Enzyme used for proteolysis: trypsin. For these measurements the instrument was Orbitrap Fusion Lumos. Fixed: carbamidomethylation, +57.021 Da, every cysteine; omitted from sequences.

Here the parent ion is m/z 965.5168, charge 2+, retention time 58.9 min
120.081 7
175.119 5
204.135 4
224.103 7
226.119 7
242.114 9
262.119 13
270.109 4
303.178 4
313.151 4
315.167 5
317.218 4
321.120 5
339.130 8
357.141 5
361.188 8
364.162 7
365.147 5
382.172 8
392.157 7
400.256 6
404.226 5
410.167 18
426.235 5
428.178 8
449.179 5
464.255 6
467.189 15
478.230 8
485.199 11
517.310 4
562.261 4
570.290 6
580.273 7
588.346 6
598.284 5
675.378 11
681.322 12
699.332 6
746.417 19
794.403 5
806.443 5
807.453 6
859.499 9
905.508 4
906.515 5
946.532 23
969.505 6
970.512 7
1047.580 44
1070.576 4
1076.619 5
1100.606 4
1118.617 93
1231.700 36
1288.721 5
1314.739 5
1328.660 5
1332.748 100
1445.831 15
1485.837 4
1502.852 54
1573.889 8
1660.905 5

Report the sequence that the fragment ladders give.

Precursor at m/z 965.5168 and 2+, hence neutral mass 1929.019 Da.

Stepping through the y ions from the C-terminus, beginning from water plus a proton (19.018):
y1 175.119: +156.101 = R
y2 303.178: +128.059 = Q
y3 404.226: +101.048 = T
y4 517.310: +113.084 = L/I
y5 588.346: +71.036 = A
y6 675.378: +87.032 = S
y7 746.417: +71.039 = A
y8 859.499: +113.082 = L/I
y9 946.532: +87.033 = S
y10 1047.580: +101.048 = T
y11 1118.617: +71.037 = A
y12 1231.700: +113.083 = L/I
y13 1332.748: +101.048 = T
y14 1445.831: +113.083 = L/I
y15 1502.852: +57.021 = G
y16 1573.889: +71.037 = A
Between the last y ion and the whole peptide (MH+): 356.14 = a gap, left open

b fragments, read from the N-terminus, starting with one proton (1.007):
b ion 270.109: +269.102 = a gap, left open
b ion 357.141: +87.032 = S
b ion 428.178: +71.037 = A
b ion 485.199: +57.021 = G
b ion 598.284: +113.085 = L/I
b ion 699.332: +101.048 = T

What the steps support is <269.102>SAGLTLATSLASALTQR; they leave the rest open. Each L may be isoleucine.

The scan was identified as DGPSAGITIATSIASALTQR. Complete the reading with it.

DGP weighs 269.101, for the gap of 269.102.
Calculated mass 1929.017 Da; observed 1929.019 Da.

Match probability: 99%
Peaks accounted for: y_1 at 175.119, y_2 at 303.178, y_3 at 404.226, y_4 at 517.310, y_5 at 588.346, y_6 at 675.378, y_7 at 746.417, y_8 at 859.499, y_9 at 946.532, y_10 at 1047.580, y_11 at 1118.617, y_12 at 1231.700, y_13 at 1332.748, y_14 at 1445.831, y_15 at 1502.852, y_16 at 1573.889, b_3 at 270.109, b_4 at 357.141, b_5 at 428.178, b_6 at 485.199, b_7 at 598.284, b_8 at 699.332, y_11-H2O at 1100.606, y_13-H2O at 1314.739, y_15-NH3 at 1485.837, b_4-H2O at 339.130, b_5-H2O at 410.167, b_6-H2O at 467.189, b_7-H2O at 580.273, b_8-H2O at 681.322, b_9-H2O at 794.403, a_3 at 242.114, a_7 at 570.290, GPSA internal at 313.151, PSAGI internal at 426.235